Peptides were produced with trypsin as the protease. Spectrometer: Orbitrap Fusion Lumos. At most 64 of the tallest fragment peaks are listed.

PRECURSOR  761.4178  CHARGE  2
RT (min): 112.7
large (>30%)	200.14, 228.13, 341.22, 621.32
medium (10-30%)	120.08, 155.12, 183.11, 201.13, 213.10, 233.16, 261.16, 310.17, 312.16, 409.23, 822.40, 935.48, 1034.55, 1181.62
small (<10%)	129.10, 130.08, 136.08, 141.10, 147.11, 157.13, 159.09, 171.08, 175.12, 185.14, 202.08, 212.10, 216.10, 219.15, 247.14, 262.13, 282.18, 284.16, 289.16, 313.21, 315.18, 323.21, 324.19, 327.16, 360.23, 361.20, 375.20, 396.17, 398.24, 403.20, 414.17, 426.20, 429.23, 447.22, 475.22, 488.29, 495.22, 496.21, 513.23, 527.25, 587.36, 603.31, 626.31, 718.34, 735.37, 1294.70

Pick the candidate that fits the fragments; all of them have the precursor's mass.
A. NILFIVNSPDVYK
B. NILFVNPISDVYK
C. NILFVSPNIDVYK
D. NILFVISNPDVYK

Answer: D
Matched b and y ions by option: 9 for A, 9 for B, 9 for C and 12 for D.

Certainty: 0.99
Matched peaks:
| m/z | ion |
|---|---|
| 120.08 | imm F |
| 129.10 | y1-H2O |
| 136.08 | imm Y |
| 147.11 | y1 |
| 200.14 | a2 |
| 202.08 | int SN |
| 212.10 | int NP |
| 219.15 | int FV-CO |
| 228.13 | b2 |
| 233.16 | int LF-CO |
| 247.14 | int FV |
| 261.16 | int LF |
| 312.16 | int PDV |
| 323.21 | b3-H2O |
| 324.19 | b3-NH3 |
| 341.22 | b3 |
| 360.23 | int LFV |
| 426.20 | int NPDV |
| 475.22 | int PDVY |
| 488.29 | b4 |
| 587.36 | b5 |
| 603.31 | y5-H2O |
| 621.32 | y5 |
| 718.34 | y6-NH3 |
| 735.37 | y6 |
| 822.40 | y7 |
| 935.48 | y8 |
| 1034.55 | y9 |
| 1181.62 | y10 |
| 1294.70 | y11 |